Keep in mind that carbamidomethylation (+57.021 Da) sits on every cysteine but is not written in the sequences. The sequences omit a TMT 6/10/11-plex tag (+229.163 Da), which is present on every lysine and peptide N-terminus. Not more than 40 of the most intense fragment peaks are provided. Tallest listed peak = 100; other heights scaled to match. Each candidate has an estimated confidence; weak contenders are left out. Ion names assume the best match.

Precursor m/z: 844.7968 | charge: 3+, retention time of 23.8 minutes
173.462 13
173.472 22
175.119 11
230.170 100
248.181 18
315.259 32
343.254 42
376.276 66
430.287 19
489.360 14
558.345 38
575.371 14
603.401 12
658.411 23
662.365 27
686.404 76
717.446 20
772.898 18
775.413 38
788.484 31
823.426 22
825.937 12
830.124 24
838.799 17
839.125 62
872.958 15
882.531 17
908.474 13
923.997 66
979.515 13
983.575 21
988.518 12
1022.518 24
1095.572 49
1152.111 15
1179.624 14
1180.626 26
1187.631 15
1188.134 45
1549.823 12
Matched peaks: y1 +K 376.276; y2 +I 489.360; y3 +N 603.401; y4 +N 717.446; y5 +A 788.484; y12 1549.823; y12(2+) 775.413; y13(2+) +T 825.937; y15(2+) +PV 923.997; y18(2+) +SQQ 1095.572; b1 +I 343.254; b2 +S 430.287; b3 +Q 558.345; b4 +Q 686.404; b6 +PV 882.531; b7 +T 983.575; y16-NH3(2+) 979.515; a1 315.259; a4 658.411; precursor-H2O(3+) 838.799; precursor-NH3(3+) 839.125; cleaved tag 230.170
Best match: ISQQPVTPEQGQTVANNIK with a sodium ion in place of a proton (+21.982 Da); the site is not settled
Match confidence: very likely, 90%
Taxon: Chaetomium thermophilum
Observed mass: 2531.369 Da

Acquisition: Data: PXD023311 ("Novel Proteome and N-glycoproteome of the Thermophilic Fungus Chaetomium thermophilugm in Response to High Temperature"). Derived from Thermochaetoides thermophila. Sample conditions: strain: CGMCC 3.17990; material: mycelium; medium: CCM medium; time: 3 days growth; temperature: 30, 50 and 55 °C mixed in one TMT set; fraction: 4. Enzymatic digestion was performed using trypsin. Acquisition: HCD on Q Exactive Plus.